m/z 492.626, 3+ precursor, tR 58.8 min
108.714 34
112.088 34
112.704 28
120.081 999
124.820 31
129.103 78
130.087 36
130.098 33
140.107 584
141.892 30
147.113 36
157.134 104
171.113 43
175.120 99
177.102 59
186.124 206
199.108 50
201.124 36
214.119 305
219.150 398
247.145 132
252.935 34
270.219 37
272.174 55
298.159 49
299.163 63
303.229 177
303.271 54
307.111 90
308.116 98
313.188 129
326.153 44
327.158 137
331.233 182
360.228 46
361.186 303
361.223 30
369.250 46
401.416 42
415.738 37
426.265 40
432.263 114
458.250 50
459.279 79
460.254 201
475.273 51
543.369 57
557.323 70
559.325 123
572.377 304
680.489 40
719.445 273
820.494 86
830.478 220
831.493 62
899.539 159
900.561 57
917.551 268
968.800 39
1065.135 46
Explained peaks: 147.113 is y1, 331.233 is y2, 572.377 is y4, 719.445 is y5, 360.228 is y5 2+, 820.494 is y6, 917.551 is y7, 459.279 is y7 2+, 247.145 is b2, 361.186 is b3, 460.254 is b4, 559.325 is b5, 129.103 is y1-H2O, 130.087 is y1-NH3, 899.539 is y7-H2O, 219.150 is a2, 432.263 is a4, 171.113 is internal-PT-CO, 186.124 is internal-VN-CO, 199.108 is internal-PT, 214.119 is internal-VN, 313.188 is internal-VNV, 369.250 is internal-K[Propionyl]K[Propionyl], 120.081 is imm F
Interpretation: FVNVVPTFGK[Propionyl]K[Propionyl]K
How sure: fairly confident, 90%
Could also be: none
Modifications: propionylation on K10 and propionylation on K11
Backbone bonds with an ion: 9 of 11
Protein match: Ubiquitin-like FUBI-ribosomal protein eS30 fusion protein (FAU, P62861)
Position in protein: 116-127
Stretches of unproven order: F1-V2, G9-K10

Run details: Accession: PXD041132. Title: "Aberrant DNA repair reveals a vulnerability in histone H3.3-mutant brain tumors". Sample organism: Homo sapiens. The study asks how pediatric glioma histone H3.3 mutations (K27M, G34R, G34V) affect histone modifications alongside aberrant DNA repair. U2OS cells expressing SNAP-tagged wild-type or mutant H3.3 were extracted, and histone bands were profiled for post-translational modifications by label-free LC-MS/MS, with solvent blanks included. Recorded for this sample: strain: U2OS; material: cells (histone gel bands from total extract). Proteins were cut into peptides with trypsin. Instrument: Q Exactive HF, HCD.